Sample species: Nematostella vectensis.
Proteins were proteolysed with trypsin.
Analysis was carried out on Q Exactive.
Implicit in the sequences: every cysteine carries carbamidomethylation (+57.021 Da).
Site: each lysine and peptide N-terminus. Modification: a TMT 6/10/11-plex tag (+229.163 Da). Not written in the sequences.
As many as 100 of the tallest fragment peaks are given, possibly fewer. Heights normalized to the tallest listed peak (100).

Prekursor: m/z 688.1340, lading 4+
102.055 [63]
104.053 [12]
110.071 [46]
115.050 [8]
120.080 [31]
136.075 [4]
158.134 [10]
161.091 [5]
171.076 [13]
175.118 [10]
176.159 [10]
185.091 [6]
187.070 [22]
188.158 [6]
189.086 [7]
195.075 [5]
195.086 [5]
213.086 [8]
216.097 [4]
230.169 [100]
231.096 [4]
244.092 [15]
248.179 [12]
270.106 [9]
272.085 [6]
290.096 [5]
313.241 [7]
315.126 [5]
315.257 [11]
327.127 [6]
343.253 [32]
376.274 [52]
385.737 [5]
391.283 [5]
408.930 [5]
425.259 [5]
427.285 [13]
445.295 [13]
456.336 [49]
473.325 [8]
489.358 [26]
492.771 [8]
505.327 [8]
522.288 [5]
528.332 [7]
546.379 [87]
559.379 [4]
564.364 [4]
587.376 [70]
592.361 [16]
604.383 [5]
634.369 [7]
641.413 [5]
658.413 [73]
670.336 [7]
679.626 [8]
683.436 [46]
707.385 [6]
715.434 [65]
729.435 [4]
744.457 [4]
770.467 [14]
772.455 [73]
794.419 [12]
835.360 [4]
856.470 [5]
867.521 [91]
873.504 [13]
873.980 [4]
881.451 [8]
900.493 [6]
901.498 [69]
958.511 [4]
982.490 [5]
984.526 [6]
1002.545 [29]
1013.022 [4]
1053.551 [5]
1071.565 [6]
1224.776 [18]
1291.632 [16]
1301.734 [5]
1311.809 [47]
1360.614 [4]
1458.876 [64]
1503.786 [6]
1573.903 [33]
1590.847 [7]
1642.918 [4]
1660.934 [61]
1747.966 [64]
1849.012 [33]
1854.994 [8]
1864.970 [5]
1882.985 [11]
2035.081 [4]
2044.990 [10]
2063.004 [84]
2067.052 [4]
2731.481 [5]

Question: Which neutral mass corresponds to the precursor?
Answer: A neutral mass of 2748.507 Da follows from (m/z − 1.00728) × 4.

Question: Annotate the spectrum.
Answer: imm(E) (102.055), imm(M) (104.053), imm(H) (110.071), int(GG) (115.050), imm(F) (120.080), int(TS-CO) (161.091), int(TS-H2O) (171.076), int(PS) (185.091), int(GE) (187.070), int(TS) (189.086), int(HG) (195.086), int(ET-H2O) (213.086), cleaved tag (230.169), int(ET) (231.096), int(GGE) (244.092), int(SSD-H2O) (272.085), int(SSD) (290.096), int(AGGE) (315.126), a1 (315.257), b1 (343.253), y1 (376.274), y5^2 (385.737), y7^3 (408.930), y6-H2O^2 (425.259), int(SK-H2O) (427.285), int(SK) (445.295), b2 (456.336), y2 (489.358), y3 (546.379), a3 (559.379), b3 (587.376), int(FSK) (592.361), y7-NH3^2 (604.383), b4 (658.413), y4 (683.436), int(DFSK) (707.385), b5 (715.434), a6 (744.457), y5 (770.467), b6 (772.455), y6 (867.521), a7 (873.504), b7 (901.498), b8-H2O (984.526), b8 (1002.545), b9-H2O (1071.565), y7 (1224.776), b11 (1291.632), y8 (1311.809), y9 (1458.876), y10 (1573.903), y11-H2O (1642.918), y11 (1660.934), y12 (1747.966), y13 (1849.012), a14 (1854.994), b14-H2O (1864.970), b14 (1882.985), y15 (2035.081)

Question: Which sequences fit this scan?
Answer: LLMAGGETSSDFSKPSHGLK, probability 99%

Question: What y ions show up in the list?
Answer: y1, y2, y3, y4, y5, y6, y7, y8, y9, y10, y11, y12, y13 and y15.